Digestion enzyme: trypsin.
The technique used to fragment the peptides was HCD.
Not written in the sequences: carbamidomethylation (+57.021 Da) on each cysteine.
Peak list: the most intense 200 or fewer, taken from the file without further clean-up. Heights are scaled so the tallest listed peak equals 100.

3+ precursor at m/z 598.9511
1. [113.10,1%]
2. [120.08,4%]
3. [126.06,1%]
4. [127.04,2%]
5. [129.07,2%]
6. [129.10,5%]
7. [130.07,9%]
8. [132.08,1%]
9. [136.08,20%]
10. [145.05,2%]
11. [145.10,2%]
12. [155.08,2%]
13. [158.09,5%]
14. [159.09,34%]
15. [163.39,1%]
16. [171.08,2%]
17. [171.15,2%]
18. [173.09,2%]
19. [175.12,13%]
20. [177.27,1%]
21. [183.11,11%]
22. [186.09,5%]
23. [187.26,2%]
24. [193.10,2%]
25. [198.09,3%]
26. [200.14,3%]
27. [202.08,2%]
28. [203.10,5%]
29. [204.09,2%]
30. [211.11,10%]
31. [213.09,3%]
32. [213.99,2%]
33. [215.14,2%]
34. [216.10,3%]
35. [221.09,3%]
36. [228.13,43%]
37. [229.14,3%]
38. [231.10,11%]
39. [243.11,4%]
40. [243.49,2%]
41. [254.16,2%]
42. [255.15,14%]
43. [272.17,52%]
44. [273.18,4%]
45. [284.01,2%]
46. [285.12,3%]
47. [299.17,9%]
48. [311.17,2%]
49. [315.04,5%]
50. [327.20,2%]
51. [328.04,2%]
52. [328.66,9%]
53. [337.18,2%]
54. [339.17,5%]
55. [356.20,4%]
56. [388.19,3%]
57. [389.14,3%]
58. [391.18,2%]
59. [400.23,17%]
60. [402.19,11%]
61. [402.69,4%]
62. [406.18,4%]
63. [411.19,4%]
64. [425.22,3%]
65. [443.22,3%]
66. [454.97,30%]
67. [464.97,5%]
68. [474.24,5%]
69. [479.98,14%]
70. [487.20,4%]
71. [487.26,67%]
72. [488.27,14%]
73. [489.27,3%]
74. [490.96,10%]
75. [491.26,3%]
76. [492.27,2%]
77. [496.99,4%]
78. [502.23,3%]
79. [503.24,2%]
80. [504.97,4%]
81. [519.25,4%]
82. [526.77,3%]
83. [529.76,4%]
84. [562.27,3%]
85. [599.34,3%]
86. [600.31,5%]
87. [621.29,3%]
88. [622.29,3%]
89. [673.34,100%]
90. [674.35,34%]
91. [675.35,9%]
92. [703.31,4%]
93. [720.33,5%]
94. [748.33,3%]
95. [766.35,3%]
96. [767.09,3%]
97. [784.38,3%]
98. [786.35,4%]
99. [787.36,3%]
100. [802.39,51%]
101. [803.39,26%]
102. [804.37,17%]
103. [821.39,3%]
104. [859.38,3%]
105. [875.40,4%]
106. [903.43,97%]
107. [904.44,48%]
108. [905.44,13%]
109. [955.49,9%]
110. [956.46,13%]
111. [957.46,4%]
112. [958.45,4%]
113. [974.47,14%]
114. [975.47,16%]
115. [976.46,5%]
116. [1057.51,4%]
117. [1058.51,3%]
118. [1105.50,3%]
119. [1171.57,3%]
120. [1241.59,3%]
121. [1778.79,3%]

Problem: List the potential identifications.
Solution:
  LNAGYSNTATEWSQPR - firm, 99%

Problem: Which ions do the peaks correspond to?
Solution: y1 (175.12), y2 (272.17), y3 (400.23), y4 (487.26), y5 (673.34), y5(2+) (337.18), y6 (802.39), y7 (903.43), y8 (974.47), b2 (228.13), b3 (299.17), b4 (356.20), b7 (720.33), b8 (821.39), y1-NH3 (158.09), y2-NH3 (255.15), y5-NH3(2+) (328.66), y6-H2O (784.38), y7-H2O(2+) (443.22), y8-H2O (956.46), y9-H2O (1057.51), y9-NH3(2+) (529.76), b2-NH3 (211.11), b4-NH3 (339.17), b5-NH3 (502.23), b7-NH3 (703.31), a2 (200.14), internal-AG (129.07), internal-TA-CO (145.10), internal-TA-H2O (155.08), internal-TA (173.09), internal-NA (186.09), internal-GY-CO (193.10), internal-NT-H2O (198.09), internal-SN (202.08), internal-TE-CO (203.10), internal-TE-H2O (213.09), internal-NT (216.10), internal-GY (221.09), internal-TE (231.10), internal-NAG (243.11), internal-NAGY (406.18), Imm-Y (136.08), Imm-W (159.09), b2 M+1 (229.14), y2 M+1 (273.18), y4 M+1 (488.27), y4 M+2 (489.27), y5 M+1 (674.35), y5 M+2 (675.35), y6 M+1 (803.39), y7 M+1 (904.44), y7 M+2 (905.44), y8-H2O M+1 (957.46), y8 M+1 (975.47), y9-H2O M+1 (1058.51)

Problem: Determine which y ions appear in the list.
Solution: y1, y2, y3, y4, y5, y6, y7 and y8.

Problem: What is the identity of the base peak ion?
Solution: The peak at m/z 673.34 is y5: the last 5 residues (WSQPR), charge 1+.